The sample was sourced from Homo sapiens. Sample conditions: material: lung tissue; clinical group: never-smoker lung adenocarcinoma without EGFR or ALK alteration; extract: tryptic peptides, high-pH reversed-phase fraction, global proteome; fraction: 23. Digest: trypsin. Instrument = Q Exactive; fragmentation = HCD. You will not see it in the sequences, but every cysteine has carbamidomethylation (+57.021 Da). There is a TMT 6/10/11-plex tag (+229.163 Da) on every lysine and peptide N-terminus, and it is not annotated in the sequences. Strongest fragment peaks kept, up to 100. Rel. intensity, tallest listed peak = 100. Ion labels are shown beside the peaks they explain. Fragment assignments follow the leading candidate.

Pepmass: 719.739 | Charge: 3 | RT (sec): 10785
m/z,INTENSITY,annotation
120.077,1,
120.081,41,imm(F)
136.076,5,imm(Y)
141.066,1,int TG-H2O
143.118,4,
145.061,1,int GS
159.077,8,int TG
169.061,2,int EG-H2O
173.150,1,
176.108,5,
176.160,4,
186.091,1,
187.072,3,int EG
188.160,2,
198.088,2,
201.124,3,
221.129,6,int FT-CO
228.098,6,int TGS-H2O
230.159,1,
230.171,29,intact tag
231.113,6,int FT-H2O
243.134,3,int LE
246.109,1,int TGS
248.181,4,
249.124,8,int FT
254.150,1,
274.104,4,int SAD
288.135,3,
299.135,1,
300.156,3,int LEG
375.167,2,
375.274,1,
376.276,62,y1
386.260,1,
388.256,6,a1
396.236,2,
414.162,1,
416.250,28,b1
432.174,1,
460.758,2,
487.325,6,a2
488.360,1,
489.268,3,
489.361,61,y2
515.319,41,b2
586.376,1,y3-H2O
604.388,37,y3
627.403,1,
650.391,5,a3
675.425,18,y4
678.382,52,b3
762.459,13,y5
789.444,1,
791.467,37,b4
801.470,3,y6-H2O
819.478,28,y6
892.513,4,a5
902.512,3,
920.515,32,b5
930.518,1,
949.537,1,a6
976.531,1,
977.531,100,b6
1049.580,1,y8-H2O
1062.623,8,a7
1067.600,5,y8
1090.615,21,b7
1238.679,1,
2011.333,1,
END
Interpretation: WVYLEGIFTGSADIK, probability 0.99
Calculated mass: 2156.1923 Da
Source protein: Cytoplasmic dynein 1 heavy chain 1 (DYNC1H1, Q14204)
Protein positions: 1544-1558
Observed mass: 2156.195 Da
Stretches of unproven order: F8-T9